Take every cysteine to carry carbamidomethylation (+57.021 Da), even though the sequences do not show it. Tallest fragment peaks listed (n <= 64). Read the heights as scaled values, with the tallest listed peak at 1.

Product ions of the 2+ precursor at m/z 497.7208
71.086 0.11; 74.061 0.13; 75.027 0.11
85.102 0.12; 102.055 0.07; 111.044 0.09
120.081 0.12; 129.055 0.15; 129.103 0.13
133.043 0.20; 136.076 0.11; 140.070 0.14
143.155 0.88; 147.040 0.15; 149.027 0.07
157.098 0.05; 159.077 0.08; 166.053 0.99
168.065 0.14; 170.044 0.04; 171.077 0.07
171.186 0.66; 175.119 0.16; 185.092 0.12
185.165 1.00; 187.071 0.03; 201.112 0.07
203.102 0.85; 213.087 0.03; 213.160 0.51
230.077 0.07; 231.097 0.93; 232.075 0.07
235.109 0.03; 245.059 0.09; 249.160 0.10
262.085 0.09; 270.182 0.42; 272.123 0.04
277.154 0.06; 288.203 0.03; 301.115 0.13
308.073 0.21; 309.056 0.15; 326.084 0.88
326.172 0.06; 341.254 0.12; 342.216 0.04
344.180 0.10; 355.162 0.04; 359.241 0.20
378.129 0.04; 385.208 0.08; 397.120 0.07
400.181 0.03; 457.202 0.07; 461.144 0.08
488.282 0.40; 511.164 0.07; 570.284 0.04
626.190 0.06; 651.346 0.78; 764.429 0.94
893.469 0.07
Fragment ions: 166.053 [y1] | 326.084 [y2] | 397.120 [y3] | 511.164 [y5] | 626.190 [y6] | 213.160 [b2] | 270.182 [b3] | 102.055 [y1-CH4SO] | 262.085 [y2-CH4SO] | 308.073 [y2-H2O] | 651.346 [b8-H2O] | 185.165 [a2] | 230.077 [internal DGG] | 272.123 [internal GVD] | 301.115 [internal DGGA] | 385.208 [internal LGVD] | 133.043 [C(cam) immonium]
Potential peptides:
1. VLGVDGGACM(+15.99), 0.99
Mods: oxidation on M10
Chemical formula: C39H67N11O15S2
Precursor mass error: +1.1 ppm
Intensity explained: 40%
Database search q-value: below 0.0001
From protein: Putative trihydroxynaphthalene reductase (tih, A7DWM6)
Protein positions: 273-282
Organism: Sordaria macrospora
Neutral mass: 993.427 Da

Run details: Material from Sordaria macrospora was analysed. The sample: strain: R19027 (wild type); genotype: wild type; genome: PRJNA391581; material: mycelium; time: 7 days; medium: BMM liquid medium; method: trypsin digestion, pH 8. The peptides come from proteins digested with trypsin.